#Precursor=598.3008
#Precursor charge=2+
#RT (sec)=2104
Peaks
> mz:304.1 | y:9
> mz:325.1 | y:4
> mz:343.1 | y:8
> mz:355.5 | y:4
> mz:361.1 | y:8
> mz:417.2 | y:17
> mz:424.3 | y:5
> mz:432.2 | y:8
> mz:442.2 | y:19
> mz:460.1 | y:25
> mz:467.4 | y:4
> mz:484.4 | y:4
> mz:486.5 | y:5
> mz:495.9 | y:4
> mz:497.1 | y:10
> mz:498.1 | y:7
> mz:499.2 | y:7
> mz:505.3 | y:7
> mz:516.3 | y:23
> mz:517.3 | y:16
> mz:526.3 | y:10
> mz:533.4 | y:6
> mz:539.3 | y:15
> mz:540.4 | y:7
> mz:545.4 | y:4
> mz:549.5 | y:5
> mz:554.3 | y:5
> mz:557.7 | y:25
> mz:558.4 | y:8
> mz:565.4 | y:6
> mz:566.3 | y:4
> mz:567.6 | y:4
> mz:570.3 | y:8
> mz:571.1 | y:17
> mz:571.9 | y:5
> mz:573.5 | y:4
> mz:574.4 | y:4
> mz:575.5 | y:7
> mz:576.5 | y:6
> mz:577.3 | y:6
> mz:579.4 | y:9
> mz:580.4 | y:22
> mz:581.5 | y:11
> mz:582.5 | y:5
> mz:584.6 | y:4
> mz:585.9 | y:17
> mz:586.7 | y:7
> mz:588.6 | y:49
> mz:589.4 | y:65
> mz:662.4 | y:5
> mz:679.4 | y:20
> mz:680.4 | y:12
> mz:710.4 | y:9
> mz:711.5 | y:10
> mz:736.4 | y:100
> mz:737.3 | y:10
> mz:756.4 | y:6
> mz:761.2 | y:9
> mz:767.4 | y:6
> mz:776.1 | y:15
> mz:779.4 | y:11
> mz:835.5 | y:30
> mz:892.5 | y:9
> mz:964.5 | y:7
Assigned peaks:
y2 +ER 304.1
y3 +L 417.2
y4 +V 516.3
y5 +Y 679.4
y6 +G 736.4
y7 +V 835.5
y8 +E 964.5
y9++ +S 526.3
b4 361.1
b5 +V 460.1
b8 +GYV 779.4
b9 +L 892.5
b4-H2O 343.1
b5-H2O 442.2
a5 432.2
precursor-H2O++ 589.4
y6 13C 737.3
ID: SGSEVGYVLER (confidence 0.99)
Mods: none | Calculated mass: 1194.5881 Da | Intensity explained: 47% | Bonds covered: 8 of 10 | Precursor neutral mass: 1194.587 Da

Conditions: Sample conditions: run type: fraction series; organism: Methanosaeta and Candidatus Velamenicoccus archaeovorus (enrichment culture); material: cells; medium: methanogenic medium with limonene as carbon source; fraction: gel slice 10. Digestion was done with trypsin. The fragmentation method was CID, and the measurements were made on LTQ Orbitrap Velos. The fragment scans are low resolution (about ±0.5 m/z).